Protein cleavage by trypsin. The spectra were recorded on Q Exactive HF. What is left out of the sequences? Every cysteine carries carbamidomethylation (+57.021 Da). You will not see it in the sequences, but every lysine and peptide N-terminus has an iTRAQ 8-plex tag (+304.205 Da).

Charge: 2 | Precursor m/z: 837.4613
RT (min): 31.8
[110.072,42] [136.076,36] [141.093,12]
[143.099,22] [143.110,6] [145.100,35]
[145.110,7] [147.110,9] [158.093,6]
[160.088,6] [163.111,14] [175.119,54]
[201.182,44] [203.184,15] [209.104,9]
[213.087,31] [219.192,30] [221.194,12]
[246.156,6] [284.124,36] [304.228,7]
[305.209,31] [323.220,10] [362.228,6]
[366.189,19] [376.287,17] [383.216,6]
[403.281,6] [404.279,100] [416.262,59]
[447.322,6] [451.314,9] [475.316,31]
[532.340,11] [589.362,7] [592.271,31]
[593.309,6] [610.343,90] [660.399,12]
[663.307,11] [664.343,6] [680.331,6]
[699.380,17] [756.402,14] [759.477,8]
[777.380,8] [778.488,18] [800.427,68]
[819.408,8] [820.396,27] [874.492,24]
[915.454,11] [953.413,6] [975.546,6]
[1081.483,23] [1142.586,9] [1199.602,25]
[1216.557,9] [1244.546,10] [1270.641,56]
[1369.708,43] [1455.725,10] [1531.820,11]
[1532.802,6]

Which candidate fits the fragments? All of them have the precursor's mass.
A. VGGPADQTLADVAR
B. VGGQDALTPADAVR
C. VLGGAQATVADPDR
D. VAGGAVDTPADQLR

Option: D; peptide: VAGGAVDTPADQLR. Matched b and y ions by option: 4 for A, 3 for B, 3 for C and 15 for D.

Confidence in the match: confident, 99%
Annotated peaks:
- 175.119: y1
- 416.262: y3
- 699.380: y6
- 800.427: y7
- 915.454: y8
- 1142.586: y11
- 1199.602: y12
- 1270.641: y13
- 404.279: b1
- 475.316: b2
- 532.340: b3
- 589.362: b4
- 660.399: b5
- 874.492: b7
- 975.546: b8
- 158.093: y1-NH3
- 376.287: a1
- 447.322: a2
- 284.124: internal PAD